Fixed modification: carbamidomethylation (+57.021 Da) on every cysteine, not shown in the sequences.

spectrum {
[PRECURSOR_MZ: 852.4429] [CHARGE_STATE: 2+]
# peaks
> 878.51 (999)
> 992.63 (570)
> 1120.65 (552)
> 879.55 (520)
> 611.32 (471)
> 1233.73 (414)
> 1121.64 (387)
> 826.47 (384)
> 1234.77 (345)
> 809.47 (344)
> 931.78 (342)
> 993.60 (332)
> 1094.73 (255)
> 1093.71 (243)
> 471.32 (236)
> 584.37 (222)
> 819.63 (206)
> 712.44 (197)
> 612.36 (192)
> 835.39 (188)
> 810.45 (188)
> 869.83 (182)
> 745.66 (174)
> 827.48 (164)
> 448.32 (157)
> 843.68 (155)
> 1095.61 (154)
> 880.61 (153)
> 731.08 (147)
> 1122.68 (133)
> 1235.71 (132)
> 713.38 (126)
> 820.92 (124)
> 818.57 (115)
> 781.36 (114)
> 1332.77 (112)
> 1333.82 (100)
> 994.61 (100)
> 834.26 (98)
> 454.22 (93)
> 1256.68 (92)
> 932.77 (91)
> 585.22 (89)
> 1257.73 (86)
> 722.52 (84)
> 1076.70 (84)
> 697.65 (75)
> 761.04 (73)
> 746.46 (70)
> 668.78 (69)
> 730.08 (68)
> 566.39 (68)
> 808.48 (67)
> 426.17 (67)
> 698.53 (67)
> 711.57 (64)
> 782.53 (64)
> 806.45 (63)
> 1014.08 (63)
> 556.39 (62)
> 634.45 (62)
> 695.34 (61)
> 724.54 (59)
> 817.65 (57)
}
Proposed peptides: {"SGVQVIQNPGIYCIR": "secure"}
Modifications: only the fixed ones | Molecular formula: C74H122N22O22S | Monoisotopic mass: 1702.8825 Da | Error: -6.6 ppm | Matched intensity: 66% | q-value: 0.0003 | Protein's organism: Chlamydomonas reinhardtii | Precursor neutral mass: 1702.871 Da
Annotated peaks: 448.32 y3; 611.32 y4; 724.54 y5; 781.36 y6; 878.51 y7; 992.63 y8; 1120.65 y9; 1233.73 y10; 1332.77 y11; 731.08 y12²⁺; 471.32 b5; 584.37 b6; 712.44 b7; 826.47 b8; 1093.71 b11; 1256.68 b12; 454.22 b5-NH3; 566.39 b6-H2O; 695.34 b7-NH3; 808.48 b8-H2O; 1076.70 b11-NH3; 556.39 a6; 843.68 precursor-H2O²⁺; 585.22 b6 iso1; 612.36 y4 iso1; 782.53 y6 iso1; 827.48 b8 iso1; 879.55 y7 iso1; 993.60 y8 iso1; 1121.64 y9 iso1; 1234.77 y10 iso1; 1257.73 b12 iso1; 1333.82 y11 iso1

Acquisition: The biological source of the sample is Chlamydomonas reinhardtii. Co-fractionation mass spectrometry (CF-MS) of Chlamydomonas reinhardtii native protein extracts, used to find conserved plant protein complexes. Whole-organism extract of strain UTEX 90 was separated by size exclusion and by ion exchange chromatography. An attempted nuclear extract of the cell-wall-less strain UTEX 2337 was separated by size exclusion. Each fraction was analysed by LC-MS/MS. Experimental condition: run type: fraction series; strain: UTEX 2337 (cell wall-less); material: whole cells; extract: nuclear extract (CelLytic PN kit); method: size exclusion fractionation (BioSep-SEC-s4000), Orbitrap Fusion; fraction: 34. Digestion: trypsin. Low-resolution MS/MS; allow 0.5 m/z on fragment masses.